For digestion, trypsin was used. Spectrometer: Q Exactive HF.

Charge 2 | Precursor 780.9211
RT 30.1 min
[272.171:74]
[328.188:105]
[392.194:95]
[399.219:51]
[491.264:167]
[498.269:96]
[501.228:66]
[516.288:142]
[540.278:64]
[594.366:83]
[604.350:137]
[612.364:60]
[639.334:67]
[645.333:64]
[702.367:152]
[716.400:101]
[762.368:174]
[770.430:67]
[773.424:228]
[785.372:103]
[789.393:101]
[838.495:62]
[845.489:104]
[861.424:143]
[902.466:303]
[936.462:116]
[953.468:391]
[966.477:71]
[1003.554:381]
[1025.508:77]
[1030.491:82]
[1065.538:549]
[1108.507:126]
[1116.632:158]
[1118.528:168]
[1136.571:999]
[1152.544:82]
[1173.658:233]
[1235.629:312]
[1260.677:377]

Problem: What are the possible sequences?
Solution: TAQSGLGTAAVIVMNK
P(correct): 0.99
Alternatives: -

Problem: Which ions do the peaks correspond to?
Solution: 392.19 = y(3) | 491.26 = y(4) | 604.35 = y(5) | 845.49 = y(8) | 1003.55 = y(10) | 1116.63 = y(11) | 1173.66 = y(12) | 1260.68 = y(13) | 540.28 = b(6)-H2O
Likely interfering peptide: VDLVAYEKFPEPR (2+), giving 272.17 = y(2) | 328.19 = b(3) | 645.33 = y(5) | 773.42 = y(6) | 902.47 = y(7) | 1136.57 = y(9) | 1235.63 = y(10)